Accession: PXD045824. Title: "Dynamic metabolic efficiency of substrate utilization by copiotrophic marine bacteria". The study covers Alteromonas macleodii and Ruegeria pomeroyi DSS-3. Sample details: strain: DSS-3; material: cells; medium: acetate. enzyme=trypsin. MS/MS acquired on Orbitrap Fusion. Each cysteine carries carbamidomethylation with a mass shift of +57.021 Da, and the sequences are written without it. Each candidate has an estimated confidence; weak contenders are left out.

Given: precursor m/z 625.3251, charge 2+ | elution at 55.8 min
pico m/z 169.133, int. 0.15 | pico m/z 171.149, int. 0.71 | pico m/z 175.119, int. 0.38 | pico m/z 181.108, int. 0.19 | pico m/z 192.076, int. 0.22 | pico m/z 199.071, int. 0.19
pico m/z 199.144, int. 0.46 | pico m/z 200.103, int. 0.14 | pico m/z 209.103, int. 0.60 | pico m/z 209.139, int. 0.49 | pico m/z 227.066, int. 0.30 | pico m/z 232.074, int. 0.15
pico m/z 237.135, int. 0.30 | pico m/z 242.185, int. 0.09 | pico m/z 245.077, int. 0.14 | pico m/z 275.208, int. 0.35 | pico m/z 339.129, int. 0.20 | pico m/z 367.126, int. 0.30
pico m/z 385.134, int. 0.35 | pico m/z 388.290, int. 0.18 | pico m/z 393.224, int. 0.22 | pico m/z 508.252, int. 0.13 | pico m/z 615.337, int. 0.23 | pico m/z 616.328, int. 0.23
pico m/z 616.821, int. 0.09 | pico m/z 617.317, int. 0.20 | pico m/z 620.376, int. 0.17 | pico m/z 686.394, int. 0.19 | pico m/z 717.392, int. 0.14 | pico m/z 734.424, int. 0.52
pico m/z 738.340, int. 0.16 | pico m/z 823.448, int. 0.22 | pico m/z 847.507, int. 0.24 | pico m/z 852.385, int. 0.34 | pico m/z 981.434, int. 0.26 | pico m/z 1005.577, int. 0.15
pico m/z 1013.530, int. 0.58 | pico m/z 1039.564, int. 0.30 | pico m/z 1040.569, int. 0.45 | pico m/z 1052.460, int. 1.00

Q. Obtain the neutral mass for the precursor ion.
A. M = (m/z − 1.00728) × 2 = 1248.636 Da.

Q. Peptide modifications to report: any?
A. No reportable modification.

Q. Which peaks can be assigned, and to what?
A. 275.208 = y2 +KK | 388.290 = y3 +I | 620.376 = y5 +TM | 734.424 = y6 +N | 847.507 = y7 +L | 1005.577 = y9 +GT | 245.077 = b2 +ED | 717.392 = y6-17 | 227.066 = b2-18 | 385.134 = b4-18

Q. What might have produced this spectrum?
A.
* EDGTLNTMIKK | confident
Another precursor seems to contribute: VVAENTEDFAR/2 at m/z 625.80, with 175.119 = y1 | 199.144 = b2 | 393.224 = y3 | 508.252 = y4 | 738.340 = y6 | 852.385 = y7 | 1052.460 = y9